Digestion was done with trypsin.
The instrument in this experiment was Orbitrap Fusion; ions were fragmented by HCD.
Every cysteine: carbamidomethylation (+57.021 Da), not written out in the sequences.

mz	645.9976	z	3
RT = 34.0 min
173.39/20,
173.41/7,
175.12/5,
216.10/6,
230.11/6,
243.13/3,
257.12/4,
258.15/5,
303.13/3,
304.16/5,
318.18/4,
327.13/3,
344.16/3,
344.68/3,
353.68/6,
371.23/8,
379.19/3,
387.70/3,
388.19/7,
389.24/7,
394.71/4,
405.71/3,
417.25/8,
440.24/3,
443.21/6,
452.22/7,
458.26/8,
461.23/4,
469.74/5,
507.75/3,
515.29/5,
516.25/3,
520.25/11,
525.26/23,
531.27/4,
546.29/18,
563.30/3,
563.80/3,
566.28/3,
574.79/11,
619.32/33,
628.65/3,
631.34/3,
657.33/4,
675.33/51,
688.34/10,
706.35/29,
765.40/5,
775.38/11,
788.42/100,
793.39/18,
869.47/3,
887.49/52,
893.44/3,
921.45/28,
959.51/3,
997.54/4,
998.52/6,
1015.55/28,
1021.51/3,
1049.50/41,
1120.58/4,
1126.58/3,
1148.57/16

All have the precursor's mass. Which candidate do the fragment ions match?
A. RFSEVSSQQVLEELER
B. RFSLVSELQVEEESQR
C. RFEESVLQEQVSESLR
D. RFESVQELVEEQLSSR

A, sequence RFSEVSSQQVLEELER. Totals of matched b and y ions: 20 for A, 1 for B, 1 for C and 3 for D.

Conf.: 0.99
Peak identities:
| m/z | ion |
|---|---|
| 788.42 | y6 |
| 887.49 | y7 |
| 675.33 | y5 |
| 1049.50 | b9 |
| 619.32 | b5 |
| 706.35 | b6 |
| 1015.55 | y8 |
| 921.45 | b8 |
| 525.26 | b9^2 |
| 546.29 | y4 |
| 793.39 | b7 |
| 1148.57 | b10 |
| 520.25 | b4 |
| 574.79 | b10^2 |
| 775.38 | b7-18 |
| 688.34 | b6-18 |
| 417.25 | y3 |
| 452.22 | b8-18^2 |
| 388.19 | b7-18^2 |
| 216.10 | internal SQ |
| 998.52 | y8-17 |
| 353.68 | b6^2 |
| 175.12 | y1 |
| 304.16 | y2 |
| 765.40 | a7 |
| 257.12 | internal QQ |
| 394.71 | y6^2 |
| 1120.58 | a10 |
| 997.54 | y8-18 |
| 657.33 | y5-18 |
| 461.23 | b8^2 |
| 563.80 | y9-17^2 |
| 344.16 | internal SQQ |
| 1126.58 | y9-17 |
| 516.25 | b9-18^2 |
| 869.47 | y7-18 |
| 303.13 | internal SSQ |
| 344.68 | b6-18^2 |
| 1021.51 | a9 |
| 563.30 | y9-18^2 |
| 893.44 | a8 |
| 566.28 | b10-17^2 |